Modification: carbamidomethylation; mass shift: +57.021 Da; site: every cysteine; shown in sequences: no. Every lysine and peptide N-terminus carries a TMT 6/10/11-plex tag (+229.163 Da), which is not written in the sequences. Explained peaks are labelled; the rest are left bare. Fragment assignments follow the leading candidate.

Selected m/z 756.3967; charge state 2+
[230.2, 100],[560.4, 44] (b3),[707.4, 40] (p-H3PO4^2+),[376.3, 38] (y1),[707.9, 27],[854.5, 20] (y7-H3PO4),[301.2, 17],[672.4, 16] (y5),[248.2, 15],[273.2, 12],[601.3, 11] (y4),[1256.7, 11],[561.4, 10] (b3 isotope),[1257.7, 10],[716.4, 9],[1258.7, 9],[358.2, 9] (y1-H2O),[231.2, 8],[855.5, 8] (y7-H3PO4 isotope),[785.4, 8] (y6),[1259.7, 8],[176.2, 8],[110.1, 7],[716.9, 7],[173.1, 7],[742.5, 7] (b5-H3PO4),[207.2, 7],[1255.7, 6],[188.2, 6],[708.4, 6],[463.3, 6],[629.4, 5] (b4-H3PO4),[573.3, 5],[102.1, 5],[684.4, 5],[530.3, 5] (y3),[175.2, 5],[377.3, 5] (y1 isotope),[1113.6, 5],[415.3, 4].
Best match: SDQS(ph)LAAGPK
Estimated confidence: 0.98
Molecular formula: C56[13C]8H109N14[15N]2O23P | Calculated monoisotopic mass: 1510.7798 Da | Mass error: -0.6 ppm | Residues the ladder does not order: S1-Q3, G8-P9

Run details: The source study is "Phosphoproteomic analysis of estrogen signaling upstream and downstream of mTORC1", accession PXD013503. Origin (species): Homo sapiens. MS/MS acquired on Q Exactive. The fragment scans are low resolution (about ±0.5 m/z).